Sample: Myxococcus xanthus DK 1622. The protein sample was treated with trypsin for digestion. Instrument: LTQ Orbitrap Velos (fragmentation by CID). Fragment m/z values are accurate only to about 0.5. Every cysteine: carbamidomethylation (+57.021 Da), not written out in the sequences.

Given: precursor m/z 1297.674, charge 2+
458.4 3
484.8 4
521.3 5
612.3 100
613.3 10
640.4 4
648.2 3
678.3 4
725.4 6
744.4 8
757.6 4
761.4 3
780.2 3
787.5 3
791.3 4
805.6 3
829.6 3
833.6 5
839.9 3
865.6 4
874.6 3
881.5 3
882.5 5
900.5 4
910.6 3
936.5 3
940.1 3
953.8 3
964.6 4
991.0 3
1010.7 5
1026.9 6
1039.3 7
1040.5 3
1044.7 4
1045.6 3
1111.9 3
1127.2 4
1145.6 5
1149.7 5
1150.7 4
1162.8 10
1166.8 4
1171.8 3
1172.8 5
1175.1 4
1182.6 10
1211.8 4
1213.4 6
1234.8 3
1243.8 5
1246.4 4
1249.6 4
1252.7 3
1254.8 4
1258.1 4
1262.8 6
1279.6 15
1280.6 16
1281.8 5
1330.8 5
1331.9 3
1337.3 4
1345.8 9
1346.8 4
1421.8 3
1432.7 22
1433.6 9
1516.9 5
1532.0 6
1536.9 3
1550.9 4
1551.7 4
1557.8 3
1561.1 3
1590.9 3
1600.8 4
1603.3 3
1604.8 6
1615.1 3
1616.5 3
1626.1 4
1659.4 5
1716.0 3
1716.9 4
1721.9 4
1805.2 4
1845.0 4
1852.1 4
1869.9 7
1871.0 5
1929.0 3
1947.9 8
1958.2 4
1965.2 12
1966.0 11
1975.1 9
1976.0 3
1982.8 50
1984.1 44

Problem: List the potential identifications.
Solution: TGAQYVGNSGGAVSGDFSTLIPGAVLR, probability 99%

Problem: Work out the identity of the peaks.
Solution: y4+ = 458.4 | y6+ = 612.3 | y7+ = 725.4 | y13+ = 1345.8 | y14+ = 1432.7 | y21+ = 1975.1 | b5+ = 521.3 | b8+ = 791.3 | b13+ = 1162.8 | b14+ = 1249.6 | b16+ = 1421.8 | b20+ = 1869.9 | b21+ = 1982.8 | b13-NH3+ = 1145.6 | b17-NH3+ = 1551.7 | y6+ isotope = 613.3 | y13+ isotope = 1346.8 | y14+ isotope = 1433.6 | b20+ isotope = 1871.0 | y21+ isotope = 1976.0